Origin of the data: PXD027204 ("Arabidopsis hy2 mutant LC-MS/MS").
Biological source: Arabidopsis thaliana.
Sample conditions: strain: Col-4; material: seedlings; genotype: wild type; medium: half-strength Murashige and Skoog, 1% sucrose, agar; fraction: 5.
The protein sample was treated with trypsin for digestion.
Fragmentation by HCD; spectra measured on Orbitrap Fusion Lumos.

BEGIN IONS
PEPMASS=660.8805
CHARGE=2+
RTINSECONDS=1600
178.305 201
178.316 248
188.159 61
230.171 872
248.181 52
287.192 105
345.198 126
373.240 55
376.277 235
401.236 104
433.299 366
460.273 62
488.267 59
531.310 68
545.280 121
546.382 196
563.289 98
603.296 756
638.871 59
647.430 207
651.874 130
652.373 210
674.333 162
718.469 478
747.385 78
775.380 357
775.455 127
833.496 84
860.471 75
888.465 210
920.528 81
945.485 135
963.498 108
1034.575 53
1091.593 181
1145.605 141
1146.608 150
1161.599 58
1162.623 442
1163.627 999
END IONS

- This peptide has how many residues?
  A total of 9 residues.

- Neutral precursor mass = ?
  1319.746 Da, i.e. (m/z − 1.00728) × 2.

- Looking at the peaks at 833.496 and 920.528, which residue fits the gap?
  A gap of 87.032 fits serine (S), residue mass 87.032.

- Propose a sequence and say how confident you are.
  (+229.16)-GNSDATLGK(+229.16) (confidence 99%)

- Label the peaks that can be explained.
  m/z 230.17: tag ion
m/z 603.30: b(4)+
m/z 718.47: y(5)+
m/z 433.30: y(2)+
m/z 775.38: b(6)+
m/z 376.28: y(1)+
m/z 888.47: b(7)+
m/z 652.37: precursor-NH3++
m/z 647.43: y(4)+
m/z 546.38: y(3)+
m/z 674.33: b(5)+
m/z 945.49: b(8)+
m/z 651.87: precursor-H2O++
m/z 287.19: b(1)+
m/z 401.24: b(2)+
m/z 833.50: y(6)+
m/z 920.53: y(7)+
m/z 747.39: a(6)+
m/z 860.47: a(7)+
m/z 460.27: a(3)+
m/z 488.27: b(3)+
m/z 373.24: a(2)+
m/z 1034.58: y(8)+